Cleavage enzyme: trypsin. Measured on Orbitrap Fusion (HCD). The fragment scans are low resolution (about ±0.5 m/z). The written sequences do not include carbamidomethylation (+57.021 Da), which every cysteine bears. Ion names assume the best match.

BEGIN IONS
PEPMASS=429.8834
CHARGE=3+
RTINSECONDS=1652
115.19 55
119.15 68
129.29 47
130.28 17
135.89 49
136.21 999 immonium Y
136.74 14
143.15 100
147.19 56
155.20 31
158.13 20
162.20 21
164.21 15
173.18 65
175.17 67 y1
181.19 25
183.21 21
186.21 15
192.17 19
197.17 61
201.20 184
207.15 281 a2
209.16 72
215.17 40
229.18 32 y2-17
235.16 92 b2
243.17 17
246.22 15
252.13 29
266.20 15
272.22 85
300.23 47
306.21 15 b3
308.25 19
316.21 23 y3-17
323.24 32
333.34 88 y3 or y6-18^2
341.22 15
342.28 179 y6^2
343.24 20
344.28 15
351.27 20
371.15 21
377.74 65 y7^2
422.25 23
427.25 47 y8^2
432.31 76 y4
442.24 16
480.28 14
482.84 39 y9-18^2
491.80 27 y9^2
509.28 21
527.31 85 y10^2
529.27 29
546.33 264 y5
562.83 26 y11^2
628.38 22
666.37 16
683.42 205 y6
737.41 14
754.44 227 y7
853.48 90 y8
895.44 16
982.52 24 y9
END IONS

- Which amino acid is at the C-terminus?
  Arginine (R).

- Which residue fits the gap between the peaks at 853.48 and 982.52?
  Gap of 129.04 observed, consistent with residue mass 129.04 for glutamate (E).

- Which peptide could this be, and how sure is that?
  YAAEVAHNVSAR
Chance of being right: 0.99

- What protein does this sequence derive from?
  60S ribosomal protein L32 (AB1Y20_016503, A0AB34ICY6), residues 93 to 104.

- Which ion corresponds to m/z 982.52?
  The m/z 982.52 peak is y9, meaning the last 9 residues (EVAHNVSAR), charge 1+.

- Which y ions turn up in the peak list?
  y1, y4, y5, y6, y7, y8, y9, y10 and y11.